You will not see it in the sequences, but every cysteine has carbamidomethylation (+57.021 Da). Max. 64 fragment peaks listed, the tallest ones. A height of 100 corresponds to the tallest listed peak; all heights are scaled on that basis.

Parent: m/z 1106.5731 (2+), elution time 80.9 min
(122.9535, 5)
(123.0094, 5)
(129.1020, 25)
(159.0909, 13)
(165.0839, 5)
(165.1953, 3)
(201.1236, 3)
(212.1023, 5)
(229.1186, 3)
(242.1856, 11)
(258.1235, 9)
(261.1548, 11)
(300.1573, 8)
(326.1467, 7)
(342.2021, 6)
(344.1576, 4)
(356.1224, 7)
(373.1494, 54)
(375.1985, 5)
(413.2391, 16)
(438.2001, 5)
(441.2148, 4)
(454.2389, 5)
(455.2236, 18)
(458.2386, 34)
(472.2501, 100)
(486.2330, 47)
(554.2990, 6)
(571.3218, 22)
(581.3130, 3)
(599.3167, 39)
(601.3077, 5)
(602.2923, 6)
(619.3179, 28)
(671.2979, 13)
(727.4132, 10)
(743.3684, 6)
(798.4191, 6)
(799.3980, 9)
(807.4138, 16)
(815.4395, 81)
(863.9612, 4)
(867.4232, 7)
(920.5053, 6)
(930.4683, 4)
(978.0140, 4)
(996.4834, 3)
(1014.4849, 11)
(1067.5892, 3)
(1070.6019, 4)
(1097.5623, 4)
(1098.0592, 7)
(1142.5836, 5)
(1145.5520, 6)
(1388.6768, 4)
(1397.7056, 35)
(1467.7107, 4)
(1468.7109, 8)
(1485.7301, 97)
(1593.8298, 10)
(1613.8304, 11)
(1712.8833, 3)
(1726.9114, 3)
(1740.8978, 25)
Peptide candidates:
  WADILKPGSVNTDPVFPNNK (prob. 99%)
Formula: C101H154N26O30; Theoretical neutral mass: 2211.1324 Da; Explained intensity: 90%; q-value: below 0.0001; Protein's organism: Marchantia polymorpha; Neutral mass: 2211.132 Da; Order not fixed by the main ion series: W1-A2, G8-V10, N11-T12, P14-V15, N19-K20
Peak annotations: 129.1020 y1-H2O; 159.0909 Imm-W; 201.1236 int. DI-CO; 212.1023 int. PN; 229.1186 int. DI; 242.1856 int. LK; 258.1235 b2; 261.1548 y2; 300.1573 int. ADI; 326.1467 int. PNN; 342.2021 int. DIL; 373.1494 b3; 375.1985 y3; 413.2391 int. ADIL; 454.2389 y4-H2O; 455.2236 y4-NH3; 458.2386 a4; 472.2501 y4; 486.2330 b4; 571.3218 a5; 581.3130 b5-H2O; 599.3167 b5; 602.2923 y5-NH3; 619.3179 y5; 727.4132 b6; 743.3684 y14²⁺; 798.4191 y7-NH3; 807.4138 y15²⁺; 815.4395 y7; 863.9612 y16²⁺; 920.5053 y17²⁺; 930.4683 y8; 978.0140 y18²⁺; 1014.4849 y9-NH3; 1067.5892 b10; 1097.5623 prec-H2O²⁺; 1098.0592 prec-NH3²⁺; 1145.5520 y10; 1388.6768 y13; 1397.7056 b13; 1467.7107 y14-H2O; 1468.7109 y14-NH3; 1485.7301 y14; 1593.8298 b15; 1613.8304 y15; 1726.9114 y16; 1740.8978 b16

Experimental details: Source species: Marchantia polymorpha. Recorded for this sample: run type: fraction series; material: thallus with rhizoids; pooled conditions: Tak-1, Tak-2, Mpfer-1, Mpmri-1; extract: strong cation exchange fractionation; fraction: SCX fraction 8. Enzyme used for proteolysis: trypsin. These are HCD spectra acquired on Q Exactive Plus.